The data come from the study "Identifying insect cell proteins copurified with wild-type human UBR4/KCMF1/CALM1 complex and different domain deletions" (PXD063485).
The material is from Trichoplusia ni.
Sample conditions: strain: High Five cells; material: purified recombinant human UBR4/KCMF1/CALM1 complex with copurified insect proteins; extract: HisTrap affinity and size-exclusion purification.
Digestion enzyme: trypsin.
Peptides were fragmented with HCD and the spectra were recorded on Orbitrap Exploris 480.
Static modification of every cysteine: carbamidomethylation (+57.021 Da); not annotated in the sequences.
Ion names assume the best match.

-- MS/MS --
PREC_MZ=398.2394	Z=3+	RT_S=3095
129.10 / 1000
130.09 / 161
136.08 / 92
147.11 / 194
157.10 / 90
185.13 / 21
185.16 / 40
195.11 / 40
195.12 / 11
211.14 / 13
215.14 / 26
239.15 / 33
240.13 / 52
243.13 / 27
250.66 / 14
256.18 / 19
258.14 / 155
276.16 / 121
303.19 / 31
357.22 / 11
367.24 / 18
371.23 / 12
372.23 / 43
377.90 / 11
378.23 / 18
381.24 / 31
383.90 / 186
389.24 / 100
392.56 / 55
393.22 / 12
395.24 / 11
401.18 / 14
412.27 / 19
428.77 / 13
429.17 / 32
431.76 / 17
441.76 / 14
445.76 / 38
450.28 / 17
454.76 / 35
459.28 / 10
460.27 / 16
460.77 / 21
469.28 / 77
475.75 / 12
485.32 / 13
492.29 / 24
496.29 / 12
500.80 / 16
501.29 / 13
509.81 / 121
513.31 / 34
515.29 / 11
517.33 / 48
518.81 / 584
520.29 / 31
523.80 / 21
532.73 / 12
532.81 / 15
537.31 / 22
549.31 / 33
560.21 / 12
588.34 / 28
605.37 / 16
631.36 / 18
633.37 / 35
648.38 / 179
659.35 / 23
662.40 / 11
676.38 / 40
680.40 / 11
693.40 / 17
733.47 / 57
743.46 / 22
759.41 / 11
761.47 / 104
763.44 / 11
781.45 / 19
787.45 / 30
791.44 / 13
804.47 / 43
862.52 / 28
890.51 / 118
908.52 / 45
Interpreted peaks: 129.10 -> a1, 130.09 -> y1-NH3, 136.08 -> imm. Y, 147.11 -> y1, 157.10 -> b1, 195.12 -> y3 2+, 215.14 -> internal-IE-CO, 243.13 -> internal-IE, 250.66 -> y4-NH3 2+, 256.18 -> internal-VR, 258.14 -> y2-H2O, 276.16 -> y2, 357.22 -> internal-VRT, 371.23 -> y3-H2O, 389.24 -> y3, 392.56 -> parent-NH3 3+, 395.24 -> b3-NH3, 412.27 -> b3, 450.28 -> b7-H2O 2+, 459.28 -> b7 2+, 460.27 -> y7-H2O 2+, 460.77 -> y7-NH3 2+, 469.28 -> y7 2+, 485.32 -> a4, 496.29 -> b4-NH3, 509.81 -> y8-H2O 2+, 513.31 -> b4, 515.29 -> b8-NH3 2+, 517.33 -> y4, 518.81 -> y8 2+, 520.29 -> internal-VRTY, 523.80 -> b8 2+, 549.31 -> internal-RTYK, 648.38 -> a5, 659.35 -> b5-NH3, 676.38 -> b5, 680.40 -> y5, 781.45 -> y6, 787.45 -> b6-NH3, 804.47 -> b6
Suggested sequence: [Carbamyl]-IVRTYKIEK (confidence 0.90)
Molecular formula: C54H93N15O15
Theoretical neutral mass: 1191.6976 Da
Precursor mass error: -1.0 ppm
Matched intensity: 72%
Cleavages seen: 8 of 8
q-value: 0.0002
Protein: Eukaryotic translation initiation factor 3 subunit G (LOC113494963, A0A7E5VLY5)
Taxon: Trichoplusia ni